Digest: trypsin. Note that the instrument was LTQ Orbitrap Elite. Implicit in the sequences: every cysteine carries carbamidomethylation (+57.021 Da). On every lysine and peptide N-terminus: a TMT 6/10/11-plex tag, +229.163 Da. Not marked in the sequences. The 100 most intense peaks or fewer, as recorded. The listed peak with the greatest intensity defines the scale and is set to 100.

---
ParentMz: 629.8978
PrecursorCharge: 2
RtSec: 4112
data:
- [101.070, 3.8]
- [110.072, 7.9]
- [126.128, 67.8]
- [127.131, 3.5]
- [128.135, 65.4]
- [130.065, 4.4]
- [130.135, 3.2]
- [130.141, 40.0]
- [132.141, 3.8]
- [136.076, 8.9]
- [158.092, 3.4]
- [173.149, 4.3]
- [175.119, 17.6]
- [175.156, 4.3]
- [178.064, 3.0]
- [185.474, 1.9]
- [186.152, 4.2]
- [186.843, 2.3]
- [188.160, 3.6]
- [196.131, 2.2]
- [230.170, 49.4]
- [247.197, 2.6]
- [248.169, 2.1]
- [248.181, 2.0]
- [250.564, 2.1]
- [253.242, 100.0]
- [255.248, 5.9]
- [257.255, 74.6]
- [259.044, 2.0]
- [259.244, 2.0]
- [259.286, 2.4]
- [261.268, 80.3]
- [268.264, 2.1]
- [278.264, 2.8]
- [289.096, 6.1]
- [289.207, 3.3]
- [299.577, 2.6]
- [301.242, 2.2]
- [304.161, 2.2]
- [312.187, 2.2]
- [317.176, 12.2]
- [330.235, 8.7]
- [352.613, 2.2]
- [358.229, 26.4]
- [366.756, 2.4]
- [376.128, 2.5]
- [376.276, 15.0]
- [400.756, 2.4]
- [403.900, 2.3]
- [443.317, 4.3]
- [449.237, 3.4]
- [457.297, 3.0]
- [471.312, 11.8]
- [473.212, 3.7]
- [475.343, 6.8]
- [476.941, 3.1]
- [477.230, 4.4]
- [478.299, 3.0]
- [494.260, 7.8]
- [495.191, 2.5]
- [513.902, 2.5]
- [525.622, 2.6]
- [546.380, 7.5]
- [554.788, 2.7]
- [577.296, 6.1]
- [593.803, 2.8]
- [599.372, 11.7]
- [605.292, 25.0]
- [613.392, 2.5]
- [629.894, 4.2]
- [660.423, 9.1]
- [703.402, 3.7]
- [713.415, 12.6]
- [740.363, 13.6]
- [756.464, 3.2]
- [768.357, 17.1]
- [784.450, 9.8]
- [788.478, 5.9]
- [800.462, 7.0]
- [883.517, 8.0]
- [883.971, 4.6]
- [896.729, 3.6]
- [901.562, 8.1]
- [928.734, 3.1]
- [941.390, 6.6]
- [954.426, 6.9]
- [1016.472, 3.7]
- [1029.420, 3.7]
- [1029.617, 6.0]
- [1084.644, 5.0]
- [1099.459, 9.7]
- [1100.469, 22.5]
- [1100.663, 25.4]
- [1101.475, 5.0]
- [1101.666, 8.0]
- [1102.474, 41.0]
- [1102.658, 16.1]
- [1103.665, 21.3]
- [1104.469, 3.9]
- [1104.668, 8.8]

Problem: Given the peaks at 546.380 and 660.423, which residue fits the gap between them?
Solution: Difference 114.043, in line with asparagine (N) (residue mass 114.043).

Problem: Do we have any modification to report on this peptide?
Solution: None.

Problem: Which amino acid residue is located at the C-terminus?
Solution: K, that is, lysine.

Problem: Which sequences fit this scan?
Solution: QLQNAVK [highly likely, 95%]

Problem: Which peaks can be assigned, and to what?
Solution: 376.276 y1; 475.343 y2; 546.380 y3; 660.423 y4; 788.478 y5; 901.562 y6; 358.229 b1; 471.312 b2; 599.372 b3; 713.415 b4; 784.450 b5; 883.517 b6; 330.235 a1; 443.317 a2; 629.894 p^2+; 101.070 immonium Q; 230.170 whole tag; 126.128 reporter; 127.131 reporter; 128.135 reporter; 130.135 reporter; 130.141 reporter

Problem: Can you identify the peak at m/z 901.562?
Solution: The ion observed at m/z 901.562 is y6. It represents the last 6 residues (LQNAVK), charge 1+.